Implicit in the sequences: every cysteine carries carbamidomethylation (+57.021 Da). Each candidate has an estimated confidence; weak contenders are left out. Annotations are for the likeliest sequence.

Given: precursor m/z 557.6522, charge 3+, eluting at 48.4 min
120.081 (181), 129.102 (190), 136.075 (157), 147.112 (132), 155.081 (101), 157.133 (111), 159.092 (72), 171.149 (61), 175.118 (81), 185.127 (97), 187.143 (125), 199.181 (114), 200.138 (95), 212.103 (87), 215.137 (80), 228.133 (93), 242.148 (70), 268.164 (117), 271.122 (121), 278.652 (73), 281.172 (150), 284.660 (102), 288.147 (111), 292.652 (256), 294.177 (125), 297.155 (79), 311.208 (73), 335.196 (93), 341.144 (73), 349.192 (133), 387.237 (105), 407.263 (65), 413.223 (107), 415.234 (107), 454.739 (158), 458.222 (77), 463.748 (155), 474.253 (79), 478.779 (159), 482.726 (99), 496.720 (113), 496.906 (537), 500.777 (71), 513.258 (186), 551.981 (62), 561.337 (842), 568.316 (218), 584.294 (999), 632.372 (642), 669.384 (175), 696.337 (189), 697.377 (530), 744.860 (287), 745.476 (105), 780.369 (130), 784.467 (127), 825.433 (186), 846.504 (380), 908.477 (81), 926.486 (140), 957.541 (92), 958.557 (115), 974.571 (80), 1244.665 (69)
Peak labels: 147.112 is y(1)+; 294.177 is y(2)+; 407.263 is y(3)+; 561.337 is y(5)+; 281.172 is y(5)++; 632.372 is y(6)+; 846.504 is y(8)+; 974.571 is y(9)+; 288.147 is b(2)+; 513.258 is b(4)+; 584.294 is b(5)+; 292.652 is b(5)++; 697.377 is b(6)+; 349.192 is b(6)++; 825.433 is b(7)+; 413.223 is b(7)++; 926.486 is b(8)+; 463.748 is b(8)++; 129.102 is y(1)-H2O+; 957.541 is y(9)-NH3+; 478.779 is y(9)-H2O++; 271.122 is b(2)-NH3+; 908.477 is b(8)-H2O+; 454.739 is b(8)-H2O++; 669.384 is a(6)+; 551.981 is prec-NH3+++; 155.081 is internal PG; 157.133 is internal AL-CO; 185.127 is internal AL; 187.143 is internal TL-CO; 215.137 is internal TL; 242.148 is internal LQ; 268.164 is internal PGL; 297.155 is internal PQA; 415.234 is internal PGLF; 120.081 is Imm-F
Sequence: MRPQALQTLAPGLFK
Confidence: 99%
Could also be: none found
Molecular formula: C76H127N21O19S | Precursor error: +0.6 ppm | Share of listed intensity explained: 68% | Source protein: Proteasome component Ecm29 N-terminal domain-containing protein (ecps-1, Q18983) | Location: 374-388 | Organism: Caenorhabditis elegans | Neutral mass: 1669.935 Da | Order not fixed by the main ion series: M1-R2, P3-Q4, P11-G12

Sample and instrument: organism=Caenorhabditis elegans. Experimental condition: material: embryos; treatment: heat stress (26 °C); extract: GFP-Trap immunoprecipitation. Digestion of the proteins employed trypsin. The instrument in this experiment was Orbitrap Exploris 480; ions were fragmented by HCD.